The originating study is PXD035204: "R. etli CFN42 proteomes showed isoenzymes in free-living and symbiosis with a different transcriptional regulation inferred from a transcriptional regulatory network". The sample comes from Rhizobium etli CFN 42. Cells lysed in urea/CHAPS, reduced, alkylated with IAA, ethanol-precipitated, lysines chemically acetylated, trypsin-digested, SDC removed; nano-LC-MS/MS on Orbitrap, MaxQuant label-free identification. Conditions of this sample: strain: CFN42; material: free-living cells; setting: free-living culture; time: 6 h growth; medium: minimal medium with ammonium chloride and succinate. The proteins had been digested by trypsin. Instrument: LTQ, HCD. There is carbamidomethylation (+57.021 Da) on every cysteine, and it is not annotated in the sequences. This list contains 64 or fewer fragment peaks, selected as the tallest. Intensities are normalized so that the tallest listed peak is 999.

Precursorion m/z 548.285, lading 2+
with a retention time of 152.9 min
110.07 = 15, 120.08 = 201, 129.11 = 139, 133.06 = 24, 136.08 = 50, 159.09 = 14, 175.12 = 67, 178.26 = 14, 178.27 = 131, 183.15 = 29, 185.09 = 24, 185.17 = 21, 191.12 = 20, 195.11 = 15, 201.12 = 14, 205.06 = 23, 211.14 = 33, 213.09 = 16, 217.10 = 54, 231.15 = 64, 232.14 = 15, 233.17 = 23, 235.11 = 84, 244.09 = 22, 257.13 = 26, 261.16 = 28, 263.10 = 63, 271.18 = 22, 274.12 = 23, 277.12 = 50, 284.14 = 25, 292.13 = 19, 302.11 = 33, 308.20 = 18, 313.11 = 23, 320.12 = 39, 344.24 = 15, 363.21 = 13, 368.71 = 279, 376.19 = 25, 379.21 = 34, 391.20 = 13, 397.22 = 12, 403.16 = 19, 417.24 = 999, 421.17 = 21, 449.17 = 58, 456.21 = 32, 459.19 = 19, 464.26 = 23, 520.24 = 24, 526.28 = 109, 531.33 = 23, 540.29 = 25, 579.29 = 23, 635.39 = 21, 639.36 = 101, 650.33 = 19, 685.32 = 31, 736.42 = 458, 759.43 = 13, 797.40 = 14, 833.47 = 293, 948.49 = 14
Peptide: FDPPLFFGR
Est. probability: 99%
Chemical formula: C55H74N12O12
Theoretical neutral mass: 1094.5549 Da
Bond coverage: 8 of 8
Protein match: Carbamoyl-phosphate-synthetase protein (RHE_CH01519, Q2KA14)
Taxon: Rhizobium etli
Interpreted peaks: 175.12 -> y1, 232.14 -> y2, 379.21 -> y3, 526.28 -> y4, 639.36 -> y5, 736.42 -> y6, 368.71 -> y6 2+, 833.47 -> y7, 417.24 -> y7 2+, 948.49 -> y8, 263.10 -> b2, 235.11 -> a2, 183.15 -> internal PL-CO, 185.09 -> internal DP-CO, 195.11 -> internal PP, 211.14 -> internal PL, 213.09 -> internal DP, 233.17 -> internal LF-CO, 261.16 -> internal LF, 308.20 -> internal PPL, 120.08 -> immonium F